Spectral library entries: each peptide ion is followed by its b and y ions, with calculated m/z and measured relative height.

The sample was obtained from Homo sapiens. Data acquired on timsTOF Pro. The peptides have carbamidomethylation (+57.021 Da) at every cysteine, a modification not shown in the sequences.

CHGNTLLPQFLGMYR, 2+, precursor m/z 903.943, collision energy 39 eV
{"mz": 298.097, "i": 89} = b2+
{"mz": 338.182, "i": 61} = y2+
{"mz": 355.118, "i": 100} = b3+
{"mz": 469.161, "i": 42} = b4+
{"mz": 469.223, "i": 67} = y3+
{"mz": 526.244, "i": 83} = y4+
{"mz": 570.209, "i": 12} = b5+
{"mz": 639.328, "i": 28} = y5+
{"mz": 683.293, "i": 67} = b6+
{"mz": 786.397, "i": 82} = y6+
{"mz": 796.377, "i": 83} = b7+
{"mz": 893.430, "i": 25} = b8+
{"mz": 914.455, "i": 11} = y7+
{"mz": 1011.508, "i": 78} = y8+
{"mz": 1021.488, "i": 16} = b9+
{"mz": 1124.592, "i": 46} = y9+
{"mz": 1237.676, "i": 27} = y10+
{"mz": 1281.641, "i": 24} = b11+
{"mz": 1338.724, "i": 23} = y11+

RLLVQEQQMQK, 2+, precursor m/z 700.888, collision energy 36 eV
{"mz": 383.277, "i": 70} = b3+
{"mz": 406.212, "i": 81} = y3+
{"mz": 482.345, "i": 67} = b4+
{"mz": 534.270, "i": 96} = y4+
{"mz": 610.404, "i": 100} = b5+
{"mz": 662.329, "i": 84} = y5+
{"mz": 739.446, "i": 79} = b6+
{"mz": 791.372, "i": 51} = y6+
{"mz": 867.505, "i": 18} = b7+
{"mz": 995.563, "i": 75} = b8+
{"mz": 1018.499, "i": 37} = y8+
{"mz": 1254.662, "i": 18} = b10+

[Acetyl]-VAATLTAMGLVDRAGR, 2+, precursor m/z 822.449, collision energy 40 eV
{"mz": 385.208, "i": 100} = b4+
{"mz": 498.292, "i": 51} = b5+
{"mz": 574.306, "i": 72} = y5+
{"mz": 599.340, "i": 48} = b6+
{"mz": 673.374, "i": 76} = y6+
{"mz": 974.520, "i": 36} = y9+
{"mz": 1045.557, "i": 40} = y10+
{"mz": 1070.591, "i": 12} = b11+
{"mz": 1146.605, "i": 67} = y11+
{"mz": 1360.737, "i": 11} = y13+

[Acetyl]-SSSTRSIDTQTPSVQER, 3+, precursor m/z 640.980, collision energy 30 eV
{"mz": 432.220, "i": 13} = y3+
{"mz": 523.267, "i": 46} = y9++
{"mz": 531.289, "i": 59} = y4+
{"mz": 561.263, "i": 72} = b5+
{"mz": 580.781, "i": 78} = y10++
{"mz": 648.295, "i": 32} = b6+
{"mz": 680.839, "i": 100} = y12++
{"mz": 809.389, "i": 76} = b15++
{"mz": 816.421, "i": 56} = y7+
{"mz": 873.911, "i": 56} = b16++
{"mz": 1206.560, "i": 31} = b11+

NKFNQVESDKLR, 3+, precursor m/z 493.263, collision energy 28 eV
{"mz": 243.145, "i": 27} = b2+
{"mz": 252.632, "i": 8} = b4++
{"mz": 266.166, "i": 22} = y4++
{"mz": 288.203, "i": 7} = y2+
{"mz": 309.682, "i": 7} = y5++
{"mz": 390.214, "i": 27} = b3+
{"mz": 416.298, "i": 49} = y3+
{"mz": 423.738, "i": 23} = y7++
{"mz": 474.233, "i": 27} = b8++
{"mz": 487.767, "i": 15} = y8++
{"mz": 504.257, "i": 23} = b4+
{"mz": 531.325, "i": 23} = y4+
{"mz": 544.788, "i": 12} = y9++
{"mz": 618.323, "i": 12} = y10++
{"mz": 618.357, "i": 100} = y5+
{"mz": 632.315, "i": 26} = b5+
{"mz": 682.370, "i": 22} = y11++
{"mz": 731.383, "i": 17} = b6+
{"mz": 747.400, "i": 75} = y6+
{"mz": 846.468, "i": 24} = y7+
{"mz": 974.527, "i": 12} = y8+

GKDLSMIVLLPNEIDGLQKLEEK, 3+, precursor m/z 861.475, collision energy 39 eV
{"mz": 276.155, "i": 61} = y2+
{"mz": 405.198, "i": 52} = y3+
{"mz": 414.235, "i": 54} = b4+
{"mz": 472.774, "i": 45} = y8++
{"mz": 501.267, "i": 13} = b5+
{"mz": 518.282, "i": 35} = y4+
{"mz": 530.288, "i": 81} = y9++
{"mz": 535.818, "i": 50} = b10++
{"mz": 584.344, "i": 24} = b11++
{"mz": 632.307, "i": 22} = b6+
{"mz": 705.887, "i": 50} = b13++
{"mz": 745.391, "i": 59} = b7+
{"mz": 756.899, "i": 74} = y13++
{"mz": 774.436, "i": 50} = y6+
{"mz": 813.441, "i": 100} = y14++
{"mz": 844.460, "i": 48} = b8+
{"mz": 848.453, "i": 10} = b16++
{"mz": 869.983, "i": 56} = y15++
{"mz": 919.517, "i": 60} = y16++
{"mz": 944.541, "i": 50} = y8+
{"mz": 957.544, "i": 28} = b9+
{"mz": 1041.579, "i": 57} = y18++
{"mz": 1059.568, "i": 31} = y9+
{"mz": 1070.628, "i": 34} = b10+
{"mz": 1172.652, "i": 55} = y10+
{"mz": 1199.151, "i": 22} = y21++
{"mz": 1512.790, "i": 10} = y13+

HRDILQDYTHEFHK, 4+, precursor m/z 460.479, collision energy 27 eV
{"mz": 399.698, "i": 69} = y6++
{"mz": 409.194, "i": 100} = b3+
{"mz": 439.728, "i": 41} = b7++
{"mz": 522.278, "i": 14} = b4+
{"mz": 560.283, "i": 29} = y4+
{"mz": 635.362, "i": 100} = b5+
{"mz": 697.342, "i": 52} = y5+
{"mz": 878.448, "i": 13} = b7+
{"mz": 1041.511, "i": 13} = b8+

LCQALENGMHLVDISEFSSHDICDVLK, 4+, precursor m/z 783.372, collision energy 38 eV
{"mz": 260.197, "i": 18} = y2+
{"mz": 274.122, "i": 80} = b2+
{"mz": 359.265, "i": 45} = y3+
{"mz": 402.181, "i": 71} = b3+
{"mz": 473.218, "i": 73} = b4+
{"mz": 634.300, "i": 12} = b11++
{"mz": 634.323, "i": 80} = y5+
{"mz": 660.816, "i": 31} = y11++
{"mz": 825.396, "i": 65} = y14++
{"mz": 862.434, "i": 66} = y7+
{"mz": 932.443, "i": 67} = y16++
{"mz": 988.985, "i": 95} = y17++
{"mz": 999.493, "i": 64} = y8+
{"mz": 1057.515, "i": 100} = y18++
{"mz": 1086.525, "i": 12} = y9+
{"mz": 1173.557, "i": 41} = y10+
{"mz": 1208.567, "i": 27} = y21++
{"mz": 1273.089, "i": 14} = y22++
{"mz": 1320.625, "i": 64} = y11+

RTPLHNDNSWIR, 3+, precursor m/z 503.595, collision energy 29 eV
{"mz": 281.161, "i": 49} = y4++
{"mz": 288.203, "i": 57} = y2+
{"mz": 303.180, "i": 32} = b5++
{"mz": 355.209, "i": 48} = b3+
{"mz": 360.201, "i": 20} = b6++
{"mz": 417.714, "i": 48} = b7++
{"mz": 468.293, "i": 100} = b4+
{"mz": 474.282, "i": 20} = y3+
{"mz": 474.736, "i": 23} = b8++
{"mz": 521.247, "i": 50} = y8++
{"mz": 561.314, "i": 37} = y4+
{"mz": 605.352, "i": 32} = b5+
{"mz": 611.292, "i": 48} = b10++
{"mz": 675.357, "i": 43} = y5+
{"mz": 790.384, "i": 46} = y6+
{"mz": 904.427, "i": 59} = y7+
{"mz": 1041.486, "i": 20} = y8+

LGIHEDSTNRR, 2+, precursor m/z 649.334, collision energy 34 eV
{"mz": 331.220, "i": 26} = y2+
{"mz": 421.256, "i": 58} = b4+
{"mz": 445.263, "i": 18} = y3+
{"mz": 546.311, "i": 4} = y4+
{"mz": 550.298, "i": 48} = b5+
{"mz": 633.343, "i": 100} = y5+
{"mz": 665.325, "i": 72} = b6+
{"mz": 748.370, "i": 16} = y6+
{"mz": 752.357, "i": 26} = b7+
{"mz": 853.405, "i": 10} = b8+
{"mz": 877.412, "i": 34} = y7+
{"mz": 967.448, "i": 19} = b9+
{"mz": 1014.471, "i": 12} = y8+
{"mz": 1123.549, "i": 27} = b10+
{"mz": 1184.577, "i": 4} = y10+

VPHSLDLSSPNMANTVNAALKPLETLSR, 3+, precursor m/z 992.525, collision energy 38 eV
{"mz": 421.219, "i": 37} = b4+
{"mz": 476.283, "i": 27} = y4+
{"mz": 534.303, "i": 30} = b5+
{"mz": 718.409, "i": 49} = y6+
{"mz": 762.414, "i": 13} = b7+
{"mz": 815.462, "i": 63} = y7+
{"mz": 1107.581, "i": 19} = y21++
{"mz": 1164.123, "i": 100} = y22++
{"mz": 1198.715, "i": 61} = y11+
{"mz": 1221.636, "i": 34} = y23++